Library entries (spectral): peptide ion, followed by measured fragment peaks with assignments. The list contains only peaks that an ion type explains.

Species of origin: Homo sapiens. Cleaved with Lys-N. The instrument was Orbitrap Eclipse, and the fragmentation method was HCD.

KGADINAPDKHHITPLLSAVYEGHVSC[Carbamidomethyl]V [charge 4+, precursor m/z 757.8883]
m/z:120.080; relInt:32.50; annotation:b3-H2O++ | m/z:136.075; relInt:79.98; annotation:Imm-Y
m/z:278.115; relInt:33.11; annotation:y2+ | m/z:372.189; relInt:22.84; annotation:b4+
m/z:423.201; relInt:19.53; annotation:int. EGHV | m/z:532.612; relInt:23.77; annotation:b15+++
m/z:599.315; relInt:22.95; annotation:b6+ | m/z:608.001; relInt:38.86; annotation:b17+++
m/z:642.827; relInt:21.20; annotation:b12++ | m/z:658.299; relInt:26.75; annotation:y6+
m/z:670.353; relInt:21.62; annotation:b7+ | m/z:699.361; relInt:31.26; annotation:b13++
m/z:741.382; relInt:23.47; annotation:b14-NH3++ | m/z:749.888; relInt:36.74; annotation:b14++
m/z:787.335; relInt:35.97; annotation:y7+ | m/z:846.445; relInt:22.98; annotation:b16-NH3++
m/z:854.962; relInt:45.02; annotation:b16++ | m/z:882.432; relInt:28.08; annotation:b9+
m/z:946.008; relInt:28.06; annotation:b18-H2O++ | m/z:946.506; relInt:37.30; annotation:b18-NH3++
m/z:950.401; relInt:100.00; annotation:y8+ | m/z:955.024; relInt:25.99; annotation:b18++
m/z:981.534; relInt:34.10; annotation:b19-H2O++ | m/z:990.536; relInt:48.89; annotation:b19++
Confidence in the match: confident, 99%

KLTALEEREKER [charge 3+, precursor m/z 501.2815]
m/z:175.119; relInt:9.27; annotation:y1+ | m/z:359.204; relInt:3.58; annotation:y5++
m/z:387.207; relInt:2.10; annotation:y9+++ | m/z:415.216; relInt:3.65; annotation:y6-NH3++
m/z:423.725; relInt:8.50; annotation:y6++ | m/z:495.279; relInt:4.21; annotation:prec-H2O+++
m/z:495.607; relInt:16.76; annotation:prec-NH3+++ | m/z:544.786; relInt:4.79; annotation:y8++
m/z:580.303; relInt:14.28; annotation:y9++ | m/z:621.820; relInt:3.66; annotation:y10-H2O++
m/z:622.318; relInt:11.75; annotation:y10-NH3++ | m/z:630.829; relInt:100.00; annotation:y10++
m/z:678.366; relInt:9.66; annotation:y11-H2O++ | m/z:687.371; relInt:89.26; annotation:y11++
Confidence in the match: confident, 99%

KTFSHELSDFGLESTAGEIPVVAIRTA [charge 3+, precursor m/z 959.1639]
m/z:120.081; relInt:9.08; annotation:Imm-F | m/z:460.291; relInt:4.47; annotation:y4+
m/z:531.322; relInt:11.82; annotation:y5+ | m/z:625.298; relInt:12.29; annotation:b11++
m/z:630.394; relInt:10.63; annotation:y6+ | m/z:681.838; relInt:10.57; annotation:b12++
m/z:729.456; relInt:4.64; annotation:y7+ | m/z:746.359; relInt:12.47; annotation:b13++
m/z:826.513; relInt:100.00; annotation:y8+ | m/z:831.386; relInt:4.78; annotation:b15-H2O++
m/z:843.440; relInt:5.51; annotation:b7+ | m/z:866.908; relInt:9.66; annotation:b16-H2O++
m/z:895.420; relInt:5.53; annotation:b17-H2O++ | m/z:904.426; relInt:8.75; annotation:b17++
m/z:939.595; relInt:12.54; annotation:y9+ | m/z:968.934; relInt:8.35; annotation:b18++
m/z:1045.488; relInt:7.46; annotation:b9+ | m/z:1068.646; relInt:6.27; annotation:y10+
m/z:1125.662; relInt:30.81; annotation:y11+ | m/z:1196.700; relInt:12.07; annotation:y12+
m/z:1362.657; relInt:5.73; annotation:b12+ | m/z:1384.775; relInt:8.31; annotation:y14+
m/z:1491.727; relInt:6.29; annotation:b13+
Confidence in the match: confident, 99%

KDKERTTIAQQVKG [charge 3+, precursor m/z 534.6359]
m/z:129.113; relInt:20.40; annotation:Imm-R | m/z:187.108; relInt:18.64; annotation:y2-NH3+
m/z:204.134; relInt:70.12; annotation:y2+ | m/z:228.170; relInt:15.05; annotation:int. VK
m/z:478.265; relInt:15.92; annotation:b8-NH3++ | m/z:486.773; relInt:19.07; annotation:b8++
m/z:522.293; relInt:22.89; annotation:b9++ | m/z:528.960; relInt:61.05; annotation:prec-NH3+++
m/z:577.812; relInt:32.76; annotation:b10-NH3++ | m/z:586.323; relInt:100.00; annotation:b10++
m/z:630.352; relInt:14.50; annotation:y6+ | m/z:641.839; relInt:52.68; annotation:b11-NH3++
m/z:650.354; relInt:98.19; annotation:b11++ | m/z:679.892; relInt:26.10; annotation:y12++
m/z:699.885; relInt:26.69; annotation:b12++ | m/z:700.392; relInt:31.62; annotation:b12++ M+1
m/z:737.406; relInt:76.64; annotation:y13++ | m/z:1171.638; relInt:33.25; annotation:b10+
Confidence in the match: confident, 99%